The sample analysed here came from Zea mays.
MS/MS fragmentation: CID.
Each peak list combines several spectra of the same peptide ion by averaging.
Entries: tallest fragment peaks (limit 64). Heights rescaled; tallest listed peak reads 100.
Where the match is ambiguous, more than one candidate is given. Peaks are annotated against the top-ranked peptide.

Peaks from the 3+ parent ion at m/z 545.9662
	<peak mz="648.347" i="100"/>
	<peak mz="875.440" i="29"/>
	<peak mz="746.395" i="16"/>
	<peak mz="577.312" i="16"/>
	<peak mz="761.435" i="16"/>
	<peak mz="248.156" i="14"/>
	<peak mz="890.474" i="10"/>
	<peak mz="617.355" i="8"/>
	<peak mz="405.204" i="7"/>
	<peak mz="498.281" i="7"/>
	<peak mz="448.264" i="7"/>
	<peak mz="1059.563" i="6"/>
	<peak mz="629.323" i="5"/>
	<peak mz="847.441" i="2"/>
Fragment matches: 248.156 is y2, 448.264 is y4, 577.312 is y5, 648.347 is y6, 761.435 is y7, 890.474 is y8, 405.204 is b3, 617.355 is b5, 746.395 is b6, 875.440 is b7, 1059.563 is b9, 629.323 is b11-H2O(2+), 847.441 is a7
Match: FKELVEEIAESLTK - 0.99
Elemental formula: C74H122N16O25 | Cleavages seen: 8 of 13 | Stretches of unproven order: F1-E3, L4-V5, S11-L12, T13-K14